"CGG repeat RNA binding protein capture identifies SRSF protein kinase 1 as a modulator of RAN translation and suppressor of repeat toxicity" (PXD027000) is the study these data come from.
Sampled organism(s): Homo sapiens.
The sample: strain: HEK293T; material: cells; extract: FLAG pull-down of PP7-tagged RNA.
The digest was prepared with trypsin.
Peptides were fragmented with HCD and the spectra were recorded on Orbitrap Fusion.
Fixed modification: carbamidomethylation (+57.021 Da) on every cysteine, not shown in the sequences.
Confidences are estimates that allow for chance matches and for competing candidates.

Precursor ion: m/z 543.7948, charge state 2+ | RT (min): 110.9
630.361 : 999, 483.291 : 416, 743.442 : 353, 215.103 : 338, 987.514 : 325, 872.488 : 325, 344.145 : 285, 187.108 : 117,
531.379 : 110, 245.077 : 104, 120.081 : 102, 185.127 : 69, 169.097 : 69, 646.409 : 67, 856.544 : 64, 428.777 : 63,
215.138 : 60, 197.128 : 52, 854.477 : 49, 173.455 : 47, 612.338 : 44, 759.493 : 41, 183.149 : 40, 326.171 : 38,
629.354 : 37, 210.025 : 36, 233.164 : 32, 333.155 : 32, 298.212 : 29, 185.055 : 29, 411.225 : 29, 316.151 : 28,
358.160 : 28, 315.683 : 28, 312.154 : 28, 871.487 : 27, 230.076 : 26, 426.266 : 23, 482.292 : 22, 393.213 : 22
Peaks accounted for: 185.127 y1 +R[Label:13C(6)15N(4)] | 298.212 y2 +L | 426.266 y3 +Q | 483.291 y4 +G | 630.361 y5 +F | 315.683 y5++ | 743.442 y6 +I | 872.488 y7 +E | 987.514 y8 +D | 215.103 b2 +VD | 344.145 b3 +E | 854.477 y7-H2O | 187.108 a2 | 316.151 a3 | 245.077 internal DE | 333.155 internal FGQ | 358.160 internal DEI | 120.081 Imm-F
Peptide call: VDEIFGQLR[Label:13C(6)15N(4)], 0.99
Modifications: a heavy SILAC label on R9
Molecular formula: C42[13C]6H77N9[15N]4O15
Theoretical neutral mass: 1085.5745 Da
Mass error: +0.5 ppm
Matched intensity: 79%
Bonds covered: 8 of 8
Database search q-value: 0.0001
Source protein: H/ACA ribonucleoprotein complex subunit 1 (GAR1, Q9NY12)
Location: 113-121
Taxon: Homo sapiens
Stretches of unproven order: none